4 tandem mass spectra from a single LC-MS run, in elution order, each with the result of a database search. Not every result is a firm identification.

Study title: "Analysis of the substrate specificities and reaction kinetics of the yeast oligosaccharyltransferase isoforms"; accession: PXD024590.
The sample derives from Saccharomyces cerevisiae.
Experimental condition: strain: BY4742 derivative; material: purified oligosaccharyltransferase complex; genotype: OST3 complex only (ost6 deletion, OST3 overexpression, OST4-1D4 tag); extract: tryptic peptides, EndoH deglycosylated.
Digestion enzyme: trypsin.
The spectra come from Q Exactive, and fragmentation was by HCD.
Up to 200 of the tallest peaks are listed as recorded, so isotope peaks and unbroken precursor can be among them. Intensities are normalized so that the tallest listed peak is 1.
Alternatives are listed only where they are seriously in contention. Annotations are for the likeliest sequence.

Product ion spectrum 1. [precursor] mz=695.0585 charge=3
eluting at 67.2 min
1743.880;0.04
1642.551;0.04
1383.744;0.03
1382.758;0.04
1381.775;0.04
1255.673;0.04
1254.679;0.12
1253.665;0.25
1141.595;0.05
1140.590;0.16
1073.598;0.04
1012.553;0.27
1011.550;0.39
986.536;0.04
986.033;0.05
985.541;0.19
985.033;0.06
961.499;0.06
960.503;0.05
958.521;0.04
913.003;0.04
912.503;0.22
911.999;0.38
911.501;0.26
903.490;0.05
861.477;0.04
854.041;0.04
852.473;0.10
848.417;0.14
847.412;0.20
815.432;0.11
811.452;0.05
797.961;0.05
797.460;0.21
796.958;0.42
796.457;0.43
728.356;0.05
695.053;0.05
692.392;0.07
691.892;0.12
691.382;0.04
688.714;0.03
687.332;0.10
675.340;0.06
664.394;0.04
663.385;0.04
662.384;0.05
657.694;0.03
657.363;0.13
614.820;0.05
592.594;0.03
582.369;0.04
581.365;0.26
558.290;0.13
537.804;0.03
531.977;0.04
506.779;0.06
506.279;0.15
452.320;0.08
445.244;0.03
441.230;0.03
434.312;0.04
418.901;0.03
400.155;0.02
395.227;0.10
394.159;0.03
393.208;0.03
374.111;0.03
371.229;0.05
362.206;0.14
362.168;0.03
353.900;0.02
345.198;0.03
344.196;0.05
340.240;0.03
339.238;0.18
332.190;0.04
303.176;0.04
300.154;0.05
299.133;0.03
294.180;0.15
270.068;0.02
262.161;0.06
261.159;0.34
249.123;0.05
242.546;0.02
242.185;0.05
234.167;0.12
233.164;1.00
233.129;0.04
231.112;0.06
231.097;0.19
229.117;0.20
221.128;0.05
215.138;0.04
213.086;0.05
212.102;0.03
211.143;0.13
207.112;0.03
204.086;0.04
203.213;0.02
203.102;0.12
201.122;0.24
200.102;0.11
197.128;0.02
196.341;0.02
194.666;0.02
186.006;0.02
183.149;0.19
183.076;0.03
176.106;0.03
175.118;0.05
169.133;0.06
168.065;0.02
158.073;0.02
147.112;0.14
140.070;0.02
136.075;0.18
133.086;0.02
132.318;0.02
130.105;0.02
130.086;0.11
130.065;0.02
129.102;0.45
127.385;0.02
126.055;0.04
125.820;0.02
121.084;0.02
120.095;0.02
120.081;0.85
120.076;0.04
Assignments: 120.08 immonium F, 121.08 immonium F iso1, 129.10 y(1)-H2O, 130.09 y(1)-NH3, 130.11 y(1)-H2O iso1, 136.08 immonium Y, 147.11 y(1), 169.13 internal-PV-CO, 183.15 internal-PI-CO, 197.13 internal-PV, 203.10 internal-TE-CO, 211.14 internal-PI, 213.09 internal-TE-H2O, 221.13 internal-FT-CO, 231.10 internal-TE, 231.11 internal-FT-H2O, 233.16 a(2), 234.17 a(2) iso1, 242.19 internal-IK, 249.12 internal-FT, 261.16 b(2), 262.16 b(2) iso1, 294.18 y(2), 339.24 internal-PIK, 340.24 internal-PIK iso1, 344.20 b(3)-H2O, 362.21 b(3), 371.23 internal-KLE, 394.16 internal-EYT, 395.23 y(3), 441.23 internal-TEPI, 452.32 internal-PIKL, 506.28 y(8)(2+), 506.78 y(8)(2+) iso1, 558.29 y(4), 581.37 internal-PIKLE, 582.37 internal-PIKLE iso1, 687.33 y(5), 688.71 precursor-H2O(3+), 691.38 y(11)(2+), 796.46 y(13)(2+), 796.96 y(13)(2+) iso1, 797.46 y(13)(2+) iso2, 797.96 y(13)(2+) iso3, 815.43 y(6), 911.50 y(15)(2+), 912.00 y(15)(2+) iso1, 912.50 y(15)(2+) iso2, 913.00 y(15)(2+) iso3, 985.03 y(16)(2+), 985.54 y(16)(2+) iso1, 1011.55 y(8), 1012.55 y(8) iso1, 1140.59 y(9), 1141.60 y(9) iso1, 1253.67 y(10), 1381.78 y(11)
Proposed sequence: LFTEPIKLEPVKEYTFK selected as M+1
Assignment confidence: firm

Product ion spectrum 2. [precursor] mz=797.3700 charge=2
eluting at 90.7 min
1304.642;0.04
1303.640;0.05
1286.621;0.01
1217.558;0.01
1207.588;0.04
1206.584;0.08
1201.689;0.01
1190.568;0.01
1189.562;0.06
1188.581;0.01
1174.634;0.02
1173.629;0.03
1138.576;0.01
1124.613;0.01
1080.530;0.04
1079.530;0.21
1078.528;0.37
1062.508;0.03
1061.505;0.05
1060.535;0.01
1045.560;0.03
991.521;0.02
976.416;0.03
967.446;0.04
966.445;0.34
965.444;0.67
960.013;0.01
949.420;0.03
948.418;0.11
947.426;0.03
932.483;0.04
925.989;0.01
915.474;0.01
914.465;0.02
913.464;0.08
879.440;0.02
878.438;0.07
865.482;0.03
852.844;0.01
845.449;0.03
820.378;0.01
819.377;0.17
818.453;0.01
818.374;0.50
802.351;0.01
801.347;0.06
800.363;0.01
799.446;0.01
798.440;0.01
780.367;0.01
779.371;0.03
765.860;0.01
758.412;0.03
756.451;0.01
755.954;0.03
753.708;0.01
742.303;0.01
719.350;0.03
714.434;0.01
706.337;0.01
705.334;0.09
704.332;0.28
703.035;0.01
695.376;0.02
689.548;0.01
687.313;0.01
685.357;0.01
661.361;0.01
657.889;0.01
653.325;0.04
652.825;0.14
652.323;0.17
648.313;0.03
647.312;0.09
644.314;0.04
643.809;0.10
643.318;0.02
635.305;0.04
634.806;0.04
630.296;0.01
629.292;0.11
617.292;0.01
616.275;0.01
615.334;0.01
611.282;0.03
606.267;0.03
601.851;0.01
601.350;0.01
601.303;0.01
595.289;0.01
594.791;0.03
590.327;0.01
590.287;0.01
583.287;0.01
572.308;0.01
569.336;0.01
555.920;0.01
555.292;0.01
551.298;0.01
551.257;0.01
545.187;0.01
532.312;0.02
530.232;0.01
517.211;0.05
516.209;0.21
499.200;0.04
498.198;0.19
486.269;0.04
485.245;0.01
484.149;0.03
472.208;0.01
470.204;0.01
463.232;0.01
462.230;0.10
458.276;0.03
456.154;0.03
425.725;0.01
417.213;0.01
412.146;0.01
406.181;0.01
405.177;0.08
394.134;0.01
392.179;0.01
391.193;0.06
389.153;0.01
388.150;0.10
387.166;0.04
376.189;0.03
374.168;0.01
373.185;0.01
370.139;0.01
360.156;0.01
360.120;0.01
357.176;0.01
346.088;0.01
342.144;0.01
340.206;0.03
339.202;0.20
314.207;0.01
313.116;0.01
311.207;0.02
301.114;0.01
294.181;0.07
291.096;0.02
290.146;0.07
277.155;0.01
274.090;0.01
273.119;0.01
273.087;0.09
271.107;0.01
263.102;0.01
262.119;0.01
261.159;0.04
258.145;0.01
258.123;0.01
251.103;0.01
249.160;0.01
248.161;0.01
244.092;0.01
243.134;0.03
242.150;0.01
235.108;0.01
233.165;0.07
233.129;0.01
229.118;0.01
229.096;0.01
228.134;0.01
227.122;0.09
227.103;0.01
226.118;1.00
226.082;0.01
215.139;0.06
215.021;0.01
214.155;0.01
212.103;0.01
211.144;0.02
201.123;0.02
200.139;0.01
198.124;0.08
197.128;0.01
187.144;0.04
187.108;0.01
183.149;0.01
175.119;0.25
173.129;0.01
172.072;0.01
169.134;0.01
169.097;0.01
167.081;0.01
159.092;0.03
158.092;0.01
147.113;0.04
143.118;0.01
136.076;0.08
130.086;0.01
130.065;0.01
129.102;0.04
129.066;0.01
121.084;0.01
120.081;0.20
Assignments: 120.08 immonium F, 121.08 immonium F iso1, 158.09 y(1)-NH3, 172.07 internal-NG, 175.12 y(1), 198.12 internal-PQ-CO, 214.16 internal-QL-CO, 226.12 internal-PQ, 227.12 internal-PQ iso1, 233.17 internal-LF-CO, 242.15 internal-QL, 261.16 internal-LF, 262.12 internal-FN, 263.10 a(2), 273.09 b(2)-H2O, 273.12 y(2)-NH3, 274.09 b(2)-H2O iso1, 290.15 y(2), 291.10 b(2), 339.20 internal-PQL, 340.21 internal-PQL iso1, 360.16 a(3), 370.14 b(3)-H2O, 373.19 y(3)-H2O, 374.17 y(3)-NH3, 388.15 b(3), 389.15 b(3) iso1, 391.19 y(3), 462.23 y(4), 463.23 y(4) iso1, 486.27 internal-FPQL, 498.20 b(4)-H2O, 499.20 b(4)-H2O iso1, 516.21 b(4), 517.21 b(4) iso1, 590.29 y(5), 594.79 y(11)-H2O(2+), 595.29 y(11)-H2O(2+) iso1, 611.28 b(5)-H2O, 629.29 b(5), 630.30 b(5) iso1, 643.32 y(12)-H2O(2+), 643.81 y(12)-NH3(2+), 644.31 y(12)-NH3(2+) iso1, 647.31 y(6), 648.31 y(6) iso1, 652.32 y(12)(2+), 652.83 y(12)(2+) iso1, 653.33 y(12)(2+) iso2, 704.33 y(7), 705.33 y(7) iso1, 706.34 y(7) iso2, 800.36 y(8)-H2O, 801.35 y(8)-NH3, 802.35 y(8)-NH3 iso1, 818.37 y(8), 819.38 y(8) iso1, 820.38 y(8) iso2, 947.43 b(8), 948.42 y(9)-NH3, 949.42 y(9)-NH3 iso1, 965.44 y(9), 966.45 y(9) iso1, 967.45 y(9) iso2, 1061.51 y(10)-NH3, 1062.51 y(10)-NH3 iso1, 1078.53 y(10), 1079.53 y(10) iso1, 1080.53 y(10) iso2, 1188.58 y(11)-H2O, 1189.56 y(11)-NH3, 1190.57 y(11)-NH3 iso1, 1206.58 y(11), 1207.59 y(11) iso1, 1286.62 y(12)-NH3, 1303.64 y(12), 1304.64 y(12) iso1
Proposed sequence: (+27.99)-DFPQLFNGGQATDR
Assignment confidence: fair

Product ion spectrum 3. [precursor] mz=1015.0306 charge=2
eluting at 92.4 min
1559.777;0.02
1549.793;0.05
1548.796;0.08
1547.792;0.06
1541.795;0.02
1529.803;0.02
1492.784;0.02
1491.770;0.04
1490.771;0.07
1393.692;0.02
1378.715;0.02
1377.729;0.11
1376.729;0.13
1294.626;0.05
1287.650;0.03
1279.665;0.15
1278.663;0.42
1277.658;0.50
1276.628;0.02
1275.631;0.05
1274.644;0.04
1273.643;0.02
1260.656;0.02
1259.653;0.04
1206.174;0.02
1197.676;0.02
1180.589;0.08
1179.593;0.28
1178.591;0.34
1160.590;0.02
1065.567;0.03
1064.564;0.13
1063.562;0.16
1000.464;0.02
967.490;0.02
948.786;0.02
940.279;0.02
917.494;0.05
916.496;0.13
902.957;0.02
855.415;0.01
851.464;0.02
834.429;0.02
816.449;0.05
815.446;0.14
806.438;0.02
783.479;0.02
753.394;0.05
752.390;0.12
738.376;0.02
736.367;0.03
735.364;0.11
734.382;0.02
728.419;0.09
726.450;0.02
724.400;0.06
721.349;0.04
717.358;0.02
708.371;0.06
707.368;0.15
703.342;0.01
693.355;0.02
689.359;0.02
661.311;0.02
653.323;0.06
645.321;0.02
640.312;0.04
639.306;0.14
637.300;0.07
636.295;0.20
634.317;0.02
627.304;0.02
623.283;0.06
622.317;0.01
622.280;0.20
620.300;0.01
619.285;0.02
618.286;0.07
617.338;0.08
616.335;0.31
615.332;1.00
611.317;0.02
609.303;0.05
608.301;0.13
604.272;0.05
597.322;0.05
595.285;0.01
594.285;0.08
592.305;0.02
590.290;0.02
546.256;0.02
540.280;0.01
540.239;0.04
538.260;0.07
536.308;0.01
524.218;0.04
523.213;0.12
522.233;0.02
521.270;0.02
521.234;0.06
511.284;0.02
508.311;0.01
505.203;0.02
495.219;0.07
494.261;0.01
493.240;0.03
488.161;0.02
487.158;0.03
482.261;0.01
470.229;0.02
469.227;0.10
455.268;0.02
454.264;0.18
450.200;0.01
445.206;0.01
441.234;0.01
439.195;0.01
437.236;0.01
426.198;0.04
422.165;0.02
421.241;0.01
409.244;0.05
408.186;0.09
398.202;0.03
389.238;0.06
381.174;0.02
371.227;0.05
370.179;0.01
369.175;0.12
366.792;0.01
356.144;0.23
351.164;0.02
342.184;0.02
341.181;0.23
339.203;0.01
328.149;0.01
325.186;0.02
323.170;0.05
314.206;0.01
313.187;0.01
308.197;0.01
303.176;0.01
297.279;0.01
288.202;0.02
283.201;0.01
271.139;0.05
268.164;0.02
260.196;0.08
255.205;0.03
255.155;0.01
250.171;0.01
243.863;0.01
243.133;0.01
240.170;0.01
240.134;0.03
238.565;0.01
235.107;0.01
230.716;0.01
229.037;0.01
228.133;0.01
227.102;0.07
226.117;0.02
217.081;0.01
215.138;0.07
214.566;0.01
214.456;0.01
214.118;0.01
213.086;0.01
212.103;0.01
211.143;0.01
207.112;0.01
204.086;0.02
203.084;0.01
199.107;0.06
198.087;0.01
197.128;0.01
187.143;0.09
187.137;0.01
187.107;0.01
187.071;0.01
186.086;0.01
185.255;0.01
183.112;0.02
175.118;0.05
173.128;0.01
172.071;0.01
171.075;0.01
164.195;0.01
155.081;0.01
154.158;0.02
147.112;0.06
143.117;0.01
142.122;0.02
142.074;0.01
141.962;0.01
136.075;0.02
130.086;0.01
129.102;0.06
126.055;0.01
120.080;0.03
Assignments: 120.08 immonium F, 129.10 y(1)-H2O, 130.09 y(1)-NH3, 147.11 y(1), 172.07 internal-GN, 187.14 a(2), 197.13 b(2)-H2O, 199.11 internal-PE-CO, 211.14 internal-LP, 214.12 internal-NV, 215.14 b(2), 227.10 internal-PE, 228.13 internal-GLG, 243.13 internal-EL, 260.20 y(2), 271.14 internal-GNV, 313.19 internal-NVV, 341.18 a(4), 342.18 a(4) iso1, 351.16 b(4)-H2O, 356.14 internal-PEE, 369.18 b(4), 370.18 b(4) iso1, 371.23 y(3)-H2O, 389.24 y(3), 454.26 a(5), 455.27 a(5) iso1, 469.23 internal-LPEE, 470.23 internal-LPEE iso1, 482.26 b(5), 521.27 b(6)-H2O, 597.32 y(5)-H2O, 615.33 y(5), 616.34 y(5) iso1, 617.34 y(5) iso2, 636.30 b(7)-NH3, 637.30 b(7)-NH3 iso1, 653.32 b(7), 724.40 a(8), 728.42 y(6), 734.38 b(8)-H2O, 735.36 b(8)-NH3, 736.37 b(8)-NH3 iso1, 752.39 b(8), 753.39 b(8) iso1, 815.45 y(7), 816.45 y(7) iso1, 834.43 b(9)-NH3, 851.46 b(9), 916.50 y(8), 917.49 y(8) iso1, 1063.56 y(9), 1064.56 y(9) iso1, 1065.57 y(9) iso2, 1160.59 y(10)-H2O, 1178.59 y(10), 1179.59 y(10) iso1, 1180.59 y(10) iso2, 1259.65 y(11)-H2O, 1260.66 y(11)-H2O iso1, 1277.66 y(11), 1278.66 y(11) iso1, 1279.67 y(11) iso2, 1376.73 y(12), 1377.73 y(12) iso1, 1490.77 y(13), 1491.77 y(13) iso1, 1492.78 y(13) iso2, 1547.79 y(14), 1548.80 y(14) iso1, 1549.79 y(14) iso2
Proposed sequence: ITD(-18.01)GLGNVVDFTSLPEELK
Assignment confidence: good

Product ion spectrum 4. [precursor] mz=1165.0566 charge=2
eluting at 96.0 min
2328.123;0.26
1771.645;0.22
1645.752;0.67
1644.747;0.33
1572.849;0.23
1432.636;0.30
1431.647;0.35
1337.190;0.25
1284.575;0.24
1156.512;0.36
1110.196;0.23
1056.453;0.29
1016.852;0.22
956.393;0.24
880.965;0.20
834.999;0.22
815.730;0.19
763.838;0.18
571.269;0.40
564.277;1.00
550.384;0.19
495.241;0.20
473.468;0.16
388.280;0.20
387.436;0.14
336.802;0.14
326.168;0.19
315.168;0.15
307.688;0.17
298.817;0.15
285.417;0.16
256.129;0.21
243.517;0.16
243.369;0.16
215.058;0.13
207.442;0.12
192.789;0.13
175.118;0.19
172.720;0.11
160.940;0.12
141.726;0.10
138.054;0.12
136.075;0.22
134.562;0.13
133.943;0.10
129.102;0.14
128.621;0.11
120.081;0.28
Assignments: 120.08 immonium F, 136.08 immonium Y, 175.12 y(1), 564.28 y(4), 571.27 b(6), 956.39 y(7), 1156.51 y(9), 1284.58 y(10), 1431.65 y(11), 1644.75 y(13), 1645.75 y(13) iso1
Proposed sequence: DPTTGVINVFQSITC(+57.02)MPEYR selected as M+1
Assignment confidence: good